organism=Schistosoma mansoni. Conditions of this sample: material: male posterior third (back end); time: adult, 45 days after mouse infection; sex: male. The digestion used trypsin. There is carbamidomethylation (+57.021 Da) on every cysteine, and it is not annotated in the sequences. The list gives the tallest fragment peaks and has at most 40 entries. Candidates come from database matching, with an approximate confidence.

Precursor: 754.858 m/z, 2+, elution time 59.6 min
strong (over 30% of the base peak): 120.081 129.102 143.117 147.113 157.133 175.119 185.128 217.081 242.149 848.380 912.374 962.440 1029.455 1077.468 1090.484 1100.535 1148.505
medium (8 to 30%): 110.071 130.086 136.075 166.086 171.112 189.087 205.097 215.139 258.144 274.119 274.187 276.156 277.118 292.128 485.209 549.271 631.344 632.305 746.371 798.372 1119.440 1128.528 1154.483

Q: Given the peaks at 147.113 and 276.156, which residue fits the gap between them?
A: The gap comes to 129.043. The residue that fits is glutamate (E), residue mass 129.043.

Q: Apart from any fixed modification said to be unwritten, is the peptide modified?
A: Yes. Modification list: oxidation on M9.

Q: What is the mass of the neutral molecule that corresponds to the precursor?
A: 1507.701 Da. Working: subtract the proton mass 1.00728 from the m/z, then multiply by 2.

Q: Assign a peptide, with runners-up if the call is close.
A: ALGLNQSEM[Oxidation]CIEK
ID confidence: 99%

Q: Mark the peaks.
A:
mz,ion
242.149,b3+
157.133,a2+
185.128,b2+
129.102,y1-H2O+
848.380,y7-CH4SO+
912.374,y7+
1090.484,y9-CH4SO+
147.113,y1+
549.271,y4+
632.305,y5-CH4SO+
258.144,y2-H2O+
130.086,y1-NH3+
276.156,y2+
1154.483,y9+

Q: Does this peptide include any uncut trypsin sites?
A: No.